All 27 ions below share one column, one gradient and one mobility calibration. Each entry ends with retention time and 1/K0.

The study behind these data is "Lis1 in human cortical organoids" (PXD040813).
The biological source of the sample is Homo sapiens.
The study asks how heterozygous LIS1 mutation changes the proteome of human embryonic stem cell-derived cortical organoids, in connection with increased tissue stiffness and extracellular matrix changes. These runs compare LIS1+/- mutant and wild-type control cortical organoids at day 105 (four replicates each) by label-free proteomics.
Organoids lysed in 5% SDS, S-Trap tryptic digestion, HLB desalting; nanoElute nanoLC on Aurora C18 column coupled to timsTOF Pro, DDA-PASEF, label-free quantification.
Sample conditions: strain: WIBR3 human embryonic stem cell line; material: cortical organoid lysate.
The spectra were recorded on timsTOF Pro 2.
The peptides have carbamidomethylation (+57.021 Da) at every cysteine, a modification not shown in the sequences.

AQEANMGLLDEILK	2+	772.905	73.5	0.993
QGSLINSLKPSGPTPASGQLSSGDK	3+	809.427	44.4	0.935
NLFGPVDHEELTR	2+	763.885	43.8	0.999
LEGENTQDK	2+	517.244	1.4	0.801
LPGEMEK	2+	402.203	12.2	0.723
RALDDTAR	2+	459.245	3.1	0.762
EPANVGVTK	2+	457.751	9.2	0.780
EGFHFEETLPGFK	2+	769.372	59.4	0.994
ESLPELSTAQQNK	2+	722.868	32.4	0.966
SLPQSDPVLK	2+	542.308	31.0	0.829
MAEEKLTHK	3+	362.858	3.8	0.644
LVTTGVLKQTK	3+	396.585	19.2	0.727
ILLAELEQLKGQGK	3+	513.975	53.0	0.795
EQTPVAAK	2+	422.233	5.6	0.775
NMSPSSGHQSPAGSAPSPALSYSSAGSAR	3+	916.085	31.9	0.978
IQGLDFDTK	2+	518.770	40.0	0.824
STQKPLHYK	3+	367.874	3.4	0.673
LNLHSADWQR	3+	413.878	27.8	0.693
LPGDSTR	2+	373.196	6.1	0.714
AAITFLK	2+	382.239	37.7	0.709
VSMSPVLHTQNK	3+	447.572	20.0	0.740
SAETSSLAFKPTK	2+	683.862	20.8	0.969
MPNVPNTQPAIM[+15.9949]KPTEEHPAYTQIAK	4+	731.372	41.6	0.966
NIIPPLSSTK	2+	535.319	39.5	0.838
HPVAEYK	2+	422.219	3.6	0.750
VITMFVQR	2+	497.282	41.0	0.811
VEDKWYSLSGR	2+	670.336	33.2	0.930